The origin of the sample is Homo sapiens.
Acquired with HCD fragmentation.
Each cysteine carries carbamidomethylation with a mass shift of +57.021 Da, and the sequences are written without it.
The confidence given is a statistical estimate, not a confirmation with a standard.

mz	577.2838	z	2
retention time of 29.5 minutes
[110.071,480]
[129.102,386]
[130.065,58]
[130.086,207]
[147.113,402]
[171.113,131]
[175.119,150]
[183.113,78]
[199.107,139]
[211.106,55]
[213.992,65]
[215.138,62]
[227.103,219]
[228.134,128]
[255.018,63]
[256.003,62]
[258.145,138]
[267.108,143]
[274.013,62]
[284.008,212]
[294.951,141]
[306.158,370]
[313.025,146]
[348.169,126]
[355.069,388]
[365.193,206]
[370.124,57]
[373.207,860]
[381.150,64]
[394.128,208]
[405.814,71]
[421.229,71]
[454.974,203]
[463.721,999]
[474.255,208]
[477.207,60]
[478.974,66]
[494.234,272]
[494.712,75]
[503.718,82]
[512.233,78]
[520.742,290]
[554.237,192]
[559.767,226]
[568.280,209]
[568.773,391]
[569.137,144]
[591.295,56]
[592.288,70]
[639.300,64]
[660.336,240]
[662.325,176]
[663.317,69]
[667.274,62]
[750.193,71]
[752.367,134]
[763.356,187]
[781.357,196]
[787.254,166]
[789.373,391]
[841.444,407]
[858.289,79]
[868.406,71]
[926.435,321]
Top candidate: LNHEWTPEK
Confidence: confident, 99%
Could also be: none close
Molecular formula: C52H76N14O16
Theoretical neutral mass: 1152.5564 Da
Share of listed intensity explained: 63%
Species: Homo sapiens
Order taken from the database: P7-E8
Peak identities: 463.721 y7++; 373.207 y3; 110.071 immonium H; 147.113 y1; 789.373 y6; 568.773 prec-NH3++; 129.102 y1-H2O; 926.435 y7; 520.742 y8++; 494.234 b4; 660.336 y5; 227.103 internal-PE; 568.280 prec-H2O++; 474.255 y4; 130.086 y1-NH3; 365.193 b3; 781.357 b6; 554.237 internal-HEWT; 763.356 b6-H2O; 267.108 internal-HE; 199.107 internal-TP; 258.145 y2-H2O; 171.113 internal-TP-CO; 228.134 b2; 348.169 b3-NH3; 512.233 y8-NH3++; 381.150 internal-NHE; 477.207 b4-NH3; 211.106 b2-NH3